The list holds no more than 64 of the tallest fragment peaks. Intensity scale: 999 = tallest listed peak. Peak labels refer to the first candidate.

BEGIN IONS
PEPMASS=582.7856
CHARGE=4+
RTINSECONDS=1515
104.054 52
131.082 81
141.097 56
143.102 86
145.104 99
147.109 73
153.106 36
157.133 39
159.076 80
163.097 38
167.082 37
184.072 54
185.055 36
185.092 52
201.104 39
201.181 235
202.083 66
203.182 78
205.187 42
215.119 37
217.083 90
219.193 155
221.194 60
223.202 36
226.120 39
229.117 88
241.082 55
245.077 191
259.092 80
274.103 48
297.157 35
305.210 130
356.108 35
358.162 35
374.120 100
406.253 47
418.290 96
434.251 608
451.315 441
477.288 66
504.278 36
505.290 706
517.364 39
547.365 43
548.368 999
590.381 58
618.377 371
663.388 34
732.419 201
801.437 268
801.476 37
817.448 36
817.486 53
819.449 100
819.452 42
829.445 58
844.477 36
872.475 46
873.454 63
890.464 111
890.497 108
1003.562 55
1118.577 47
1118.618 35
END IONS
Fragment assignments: 451.315: y1, 548.368: y2, 663.388: y3, 434.251: b1, 505.290: b2, 618.377: b3, 732.419: b4, 819.452: b5, 890.497: b6, 1003.562: b7, 1118.618: b8, 801.437: b5-H2O, 872.475: b6-H2O, 873.454: b6-NH3, 406.253: a1, 477.288: a2, 590.381: a3, 131.082: int SA-CO, 159.076: int SA, 184.072: int NS-H2O, 202.083: int NS, 217.083: int DE-CO, 229.117: int LD, 241.082: int EE-H2O, 245.077: int DE, 259.092: int EE, 274.103: int SAD, 356.108: int DEE-H2O, 358.162: int LDE, 374.120: int DEE, 104.054: imm. M, 305.210: tag ion
Best hit: (+304.21)-EALNSALDEEMSADPK(+304.21) (prob. 99%)
Mods: an iTRAQ 8-plex tag on the N-terminus and an iTRAQ 8-plex tag on K16 | Calculated mass: 2327.1776 Da | Error: -27.6 ppm | Intensity explained: 73% | Order taken from the database: E9-A13

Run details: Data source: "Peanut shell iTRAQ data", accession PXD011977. Derived from Arachis hypogaea. Peptides were produced with trypsin as the protease. Mass spectrometer used: TripleTOF 5600.